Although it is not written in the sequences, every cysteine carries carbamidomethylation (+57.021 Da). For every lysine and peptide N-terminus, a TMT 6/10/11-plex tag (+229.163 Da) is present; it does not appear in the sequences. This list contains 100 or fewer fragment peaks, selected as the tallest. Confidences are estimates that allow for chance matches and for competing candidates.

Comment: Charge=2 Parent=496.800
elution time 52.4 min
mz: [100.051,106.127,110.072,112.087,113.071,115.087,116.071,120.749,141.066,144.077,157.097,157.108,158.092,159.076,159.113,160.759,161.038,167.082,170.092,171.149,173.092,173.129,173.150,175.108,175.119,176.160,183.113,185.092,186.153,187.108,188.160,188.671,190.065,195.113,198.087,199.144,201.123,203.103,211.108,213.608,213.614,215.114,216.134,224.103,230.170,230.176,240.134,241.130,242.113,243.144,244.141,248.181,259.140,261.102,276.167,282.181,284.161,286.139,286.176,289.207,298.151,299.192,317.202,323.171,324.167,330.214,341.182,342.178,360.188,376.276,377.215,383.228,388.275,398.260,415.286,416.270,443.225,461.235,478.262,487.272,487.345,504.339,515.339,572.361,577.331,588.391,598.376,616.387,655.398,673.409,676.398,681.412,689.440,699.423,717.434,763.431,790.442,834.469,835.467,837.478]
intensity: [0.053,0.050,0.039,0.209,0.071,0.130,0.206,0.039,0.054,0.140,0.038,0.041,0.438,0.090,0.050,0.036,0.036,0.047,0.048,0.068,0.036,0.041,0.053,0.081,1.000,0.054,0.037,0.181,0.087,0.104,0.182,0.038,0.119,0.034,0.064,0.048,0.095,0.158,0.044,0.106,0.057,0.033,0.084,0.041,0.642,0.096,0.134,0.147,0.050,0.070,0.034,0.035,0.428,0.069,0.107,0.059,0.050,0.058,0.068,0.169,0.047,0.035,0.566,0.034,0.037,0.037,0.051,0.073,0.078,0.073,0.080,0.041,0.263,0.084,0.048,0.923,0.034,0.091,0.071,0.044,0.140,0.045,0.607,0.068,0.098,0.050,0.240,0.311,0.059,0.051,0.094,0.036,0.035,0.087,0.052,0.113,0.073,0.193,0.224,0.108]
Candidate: SVVTTTR
Reliability: near certain
Modifications: only the fixed ones
Formula: C39[13C]4H78N11[15N]O14
Backbone bonds with an ion: 6 of 6
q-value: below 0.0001
Measured neutral mass: 991.585 Da
Peaks accounted for:
- imm. R-NH3, 112.087
- y1-H2O, 157.108
- y1-NH3, 158.092
- VV-CO internal, 171.149
- VT-CO internal, 173.129
- TT-CO internal, 175.108
- y1, 175.119
- VT-H2O internal, 183.113
- TT-H2O internal, 185.092
- VV internal, 199.144
- VT internal, 201.123
- TT internal, 203.103
- tag ion, 230.170
- y2-NH3, 259.140
- y2, 276.167
- a1, 289.207
- b1, 317.202
- y3-NH3, 360.188
- y3, 377.215
- a2, 388.275
- b2-H2O, 398.260
- b2, 416.270
- y4-NH3, 461.235
- y4, 478.262
- a3, 487.345
- b3, 515.339
- y5, 577.331
- a4, 588.391
- b4-H2O, 598.376
- b4, 616.387
- y6, 676.398
- a5, 689.440
- b5-H2O, 699.423
- b5, 717.434

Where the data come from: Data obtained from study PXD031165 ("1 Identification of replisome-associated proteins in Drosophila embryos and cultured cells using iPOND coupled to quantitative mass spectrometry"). The biological source of the sample is Drosophila melanogaster. Conditions of this sample: material: whole embryos; time: 3-5 h after egg laying (post-MZT); extract: iPOND streptavidin pull-down of EdU-labelled nascent chromatin; multiplexed conditions: EdU pulse and thymidine chase replicates. The protease used was trypsin. Tandem mass spectra were obtained by HCD.